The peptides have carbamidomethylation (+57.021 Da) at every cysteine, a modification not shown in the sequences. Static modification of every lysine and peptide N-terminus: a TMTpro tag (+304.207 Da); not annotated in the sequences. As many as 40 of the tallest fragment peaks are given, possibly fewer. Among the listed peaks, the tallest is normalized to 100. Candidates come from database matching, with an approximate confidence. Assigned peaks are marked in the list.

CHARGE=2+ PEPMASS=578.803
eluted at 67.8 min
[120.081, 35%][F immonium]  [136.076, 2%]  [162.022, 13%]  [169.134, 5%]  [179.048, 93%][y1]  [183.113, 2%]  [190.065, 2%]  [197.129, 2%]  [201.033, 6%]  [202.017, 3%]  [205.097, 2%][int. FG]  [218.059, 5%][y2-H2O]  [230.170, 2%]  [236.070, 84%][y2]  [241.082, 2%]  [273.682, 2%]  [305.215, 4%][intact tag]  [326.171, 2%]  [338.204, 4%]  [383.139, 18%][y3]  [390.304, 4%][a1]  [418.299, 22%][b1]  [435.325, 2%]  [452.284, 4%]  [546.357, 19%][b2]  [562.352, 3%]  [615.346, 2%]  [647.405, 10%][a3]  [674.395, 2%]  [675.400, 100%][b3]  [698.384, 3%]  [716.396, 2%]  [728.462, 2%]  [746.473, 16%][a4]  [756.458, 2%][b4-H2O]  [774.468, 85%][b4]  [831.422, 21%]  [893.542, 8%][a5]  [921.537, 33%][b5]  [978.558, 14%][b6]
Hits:
* LQEVFGC | secure
PTMs: only the fixed ones | Theoretical neutral mass: 1155.5919 Da | Bonds covered: 6 of 6 | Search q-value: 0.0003 | Order not fixed by the main ion series: none

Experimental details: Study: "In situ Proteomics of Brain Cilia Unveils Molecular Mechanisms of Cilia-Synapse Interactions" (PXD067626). The sample derives from Mus musculus. Sample conditions: extract: streptavidin-enriched biotinylated proteins; fraction: fraction 6. Proteolysis: trypsin. Precursor fragmentation: HCD.